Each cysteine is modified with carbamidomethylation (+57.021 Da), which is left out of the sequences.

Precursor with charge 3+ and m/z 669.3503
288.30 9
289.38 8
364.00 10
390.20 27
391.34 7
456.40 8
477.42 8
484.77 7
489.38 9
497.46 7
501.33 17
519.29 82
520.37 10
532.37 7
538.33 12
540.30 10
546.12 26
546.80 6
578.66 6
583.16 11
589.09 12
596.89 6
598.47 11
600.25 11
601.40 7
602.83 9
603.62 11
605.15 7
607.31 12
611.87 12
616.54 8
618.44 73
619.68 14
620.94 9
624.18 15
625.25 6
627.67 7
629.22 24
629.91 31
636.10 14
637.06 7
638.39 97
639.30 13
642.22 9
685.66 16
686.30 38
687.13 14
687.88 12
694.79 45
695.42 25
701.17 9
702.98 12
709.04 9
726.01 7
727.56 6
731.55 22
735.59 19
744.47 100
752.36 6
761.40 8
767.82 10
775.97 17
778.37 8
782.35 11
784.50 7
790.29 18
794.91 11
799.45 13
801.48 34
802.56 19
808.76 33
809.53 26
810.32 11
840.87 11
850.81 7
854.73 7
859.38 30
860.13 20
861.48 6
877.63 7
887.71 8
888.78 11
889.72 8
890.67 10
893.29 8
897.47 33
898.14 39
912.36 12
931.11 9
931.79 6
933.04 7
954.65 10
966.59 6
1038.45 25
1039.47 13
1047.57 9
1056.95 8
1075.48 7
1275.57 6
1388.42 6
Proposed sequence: VLNETRAQYEALVETNR (prob. 99%)
Theoretical neutral mass: 2005.0229 Da; Precursor mass error: +3.1 ppm; Matched intensity: 41%; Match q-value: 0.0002; Precursor neutral mass: 2005.029 Da
What each peak is:
390.20 y3
391.34 y3 iso1
456.40 b4
501.33 y4-H2O
519.29 y4
520.37 y4 iso1
538.33 b9++
602.83 b10++ or y10-H2O++
611.87 y10++
618.44 y5
638.39 b11++
694.79 b12++
731.55 y6
735.59 b13-H2O++
744.47 b13++
775.97 y13++
802.56 y7
808.76 b14++
840.87 y14++
897.47 y15++

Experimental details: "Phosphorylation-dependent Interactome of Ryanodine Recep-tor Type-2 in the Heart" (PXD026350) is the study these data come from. Source species: Mus musculus. The study maps proteins that bind the cardiac ryanodine receptor RyR2 in mouse ventricles and asks how phosphorylation at serine 2814 changes these interactions. Wild-type ventricular lysates were pulled down with anti-RyR2 antibody, IgG isotype control or beads only. Parallel anti-RyR2 pull-downs were done from wild-type, S2814A (non-phosphorylatable) and S2814D (phosphomimetic) knock-in mice. The peptides come from proteins digested with trypsin. Spectra were recorded on LTQ Orbitrap Discovery using CID fragmentation. Low-resolution MS/MS; allow 0.5 m/z on fragment masses.